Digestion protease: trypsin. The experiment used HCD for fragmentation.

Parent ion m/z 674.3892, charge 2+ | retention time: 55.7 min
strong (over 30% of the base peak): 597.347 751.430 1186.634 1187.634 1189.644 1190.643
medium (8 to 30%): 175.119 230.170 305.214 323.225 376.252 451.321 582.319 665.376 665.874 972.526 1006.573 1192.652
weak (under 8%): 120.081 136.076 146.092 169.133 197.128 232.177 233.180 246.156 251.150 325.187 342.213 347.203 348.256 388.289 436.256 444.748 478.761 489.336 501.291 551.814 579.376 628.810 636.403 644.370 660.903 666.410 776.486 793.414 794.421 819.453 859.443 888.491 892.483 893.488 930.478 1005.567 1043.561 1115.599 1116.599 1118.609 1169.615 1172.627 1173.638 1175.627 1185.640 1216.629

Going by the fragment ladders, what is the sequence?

The precursor ion (m/z 674.3892, charge 2+) has a neutral mass of 1346.764 Da.

Reading the y ions from the C-terminus, with water plus a proton (19.018) as the start:
y1 175.119: +156.101 = R
y2 246.156: +71.037 = A
y3 347.203: +101.047 = T
y5 597.347: +250.144 = possibly H + L/I (order not shown)
y7 859.443: +262.096 = possibly D + F, or M + M (order not shown)
y8 972.526: +113.083 = L/I
MH+ - last y ion: 375.25 = A with the terminal +304.21

The b series goes from the N-terminus, and its starting value is a proton (1.007):
b1 376.252: +375.245 = A with the terminal +304.21
b2 489.336: +113.084 = L/I
b3 636.403: +147.067 = F
b4 751.430: +115.027 = D
b5 888.491: +137.061 = H

Joining the ladders at b 888.491 and y 347.203: 113.08 = L/I

Peptide match [TMTpro]-ALFDHLTAR; calc. mass 1346.763 Da. These steps cannot tell L from I.

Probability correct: 99%
Ion assignments:
175.119  y1+ +R
246.156  y2+ +A
347.203  y3+ +T
597.347  y5+ +HL
859.443  y7+ +FD
972.526  y8+ +L
376.252  b1+ +[TMTpro]-A
489.336  b2+ +L
636.403  b3+ +F
751.430  b4+ +D
888.491  b5+ +H
444.748  b5++
501.291  b6++ +L
551.814  b7++ +T
348.256  a1+
665.874  prec-NH3++
120.081  Imm-F
305.214  tag ion